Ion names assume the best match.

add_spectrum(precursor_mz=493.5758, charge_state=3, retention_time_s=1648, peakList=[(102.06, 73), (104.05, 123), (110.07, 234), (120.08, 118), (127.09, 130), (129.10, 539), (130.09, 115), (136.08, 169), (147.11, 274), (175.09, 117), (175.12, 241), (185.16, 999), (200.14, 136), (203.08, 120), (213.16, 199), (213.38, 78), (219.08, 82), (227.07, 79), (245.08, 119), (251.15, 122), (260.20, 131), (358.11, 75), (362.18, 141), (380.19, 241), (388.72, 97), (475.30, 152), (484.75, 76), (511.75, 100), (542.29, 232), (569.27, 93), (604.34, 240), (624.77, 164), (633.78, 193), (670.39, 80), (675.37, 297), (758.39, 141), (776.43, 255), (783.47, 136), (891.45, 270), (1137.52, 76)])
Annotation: y1 (175.12); y4 (475.30); y5 (604.34); y6 (675.37); y7 (776.43); y7++ (388.72); y8 (891.45); y9++ (511.75); y10 (1137.52); y10++ (569.27); y11++ (633.78); b2 (213.16); y11-H2O++ (624.77); a2 (185.16); int AK (200.14); int ED-H2O (227.07); int ED (245.08); immonium E (102.06); immonium M (104.05)
Matches:
  LVEDMDTAETAKR, secure
Modifications: none
Calculated mass: 1477.7083 Da
Precursor mass error: -1.8 ppm
Matched intensity: 54%
Bond coverage: 9 of 12
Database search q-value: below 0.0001
Stretches of unproven order: L1-V2, T10-K12

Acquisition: Sample organism: Maribacter sp. MAR_2009_72. Experimental condition: strain: MAR_2009_72 (DSM 29384); material: cells; medium: HaHa_100V with 0.3 g/L casamino acids; treatment: galactose; dose: 2 g/L; time: harvest at OD600 0.25. Proteins were subjected to digestion with trypsin. Spectra from Q Exactive HF, fragmentation method HCD.